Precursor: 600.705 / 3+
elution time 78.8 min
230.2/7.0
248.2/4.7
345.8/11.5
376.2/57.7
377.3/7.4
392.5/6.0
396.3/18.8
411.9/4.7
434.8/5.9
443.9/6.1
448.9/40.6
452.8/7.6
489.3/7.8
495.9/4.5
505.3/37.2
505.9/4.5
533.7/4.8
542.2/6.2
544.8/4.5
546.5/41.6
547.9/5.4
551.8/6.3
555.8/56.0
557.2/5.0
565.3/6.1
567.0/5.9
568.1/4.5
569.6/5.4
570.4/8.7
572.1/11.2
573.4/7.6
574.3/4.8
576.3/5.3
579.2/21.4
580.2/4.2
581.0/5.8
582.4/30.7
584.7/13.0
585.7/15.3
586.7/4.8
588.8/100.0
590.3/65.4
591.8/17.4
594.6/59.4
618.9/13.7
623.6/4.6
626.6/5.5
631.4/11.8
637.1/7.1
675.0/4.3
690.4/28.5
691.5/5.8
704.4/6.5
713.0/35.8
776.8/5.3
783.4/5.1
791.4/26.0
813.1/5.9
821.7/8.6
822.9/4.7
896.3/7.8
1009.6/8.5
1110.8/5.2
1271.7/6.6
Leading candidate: [+229.1629]-SALAPNLLTSGK[+42.0106]K[+229.1629] (99%)
Formula: C75[13C]8H144N18[15N]2O23 | Calculated mass: 1799.0922 Da | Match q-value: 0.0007 | Protein match: DNA-directed RNA polymerase I subunit RPA34 (POLR1G, O15446) | Protein positions: 163-175 | Measured neutral mass: 1799.093 Da | Order taken from the database: S1-N6, S10-G11
Identified fragments: y1 at 376.2 | y2 at 546.5 | y4 at 690.4 | y4^2+ at 345.8 | y5 at 791.4 | y5^2+ at 396.3 | y6^2+ at 452.8 | b6 at 783.4 | b7^2+ at 448.9 | b8 at 1009.6 | b8^2+ at 505.3 | b9 at 1110.8 | b9^2+ at 555.8 | b12^2+ at 713.0 | b10-18^2+ at 590.3 | b11-18^2+ at 618.9 | precursor-18^3+ at 594.6 | y1 13C at 377.3 | y4 13C at 691.5

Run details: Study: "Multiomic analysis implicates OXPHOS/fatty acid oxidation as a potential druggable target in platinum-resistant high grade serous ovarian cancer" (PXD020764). The analysed material came from Homo sapiens. Paired high grade serous ovarian cancer cell lines taken from three patients before and after acquiring platinum resistance were treated with carboplatin (8 and 24 hours) or vehicle, in biological triplicate, and profiled by multiomics to find pathways linked to resistance. These runs are the acetylome of the cell lines, multiplexed as six TMT-10plex groups, each with a pooled bridge channel. The sample: material: cells; health: high grade serous ovarian cancer; extract: acetyl-lysine peptide enrichment (acetylome); multiplexed conditions: cell line pairs (platinum-sensitive and resistant), carboplatin 8 h, 24 h or vehicle, plus bridge channel. The sample was digested using trypsin. Fragment spectra were generated by CID and measured on Orbitrap Fusion. Fragment masses are of low resolution, good to about 0.5 m/z.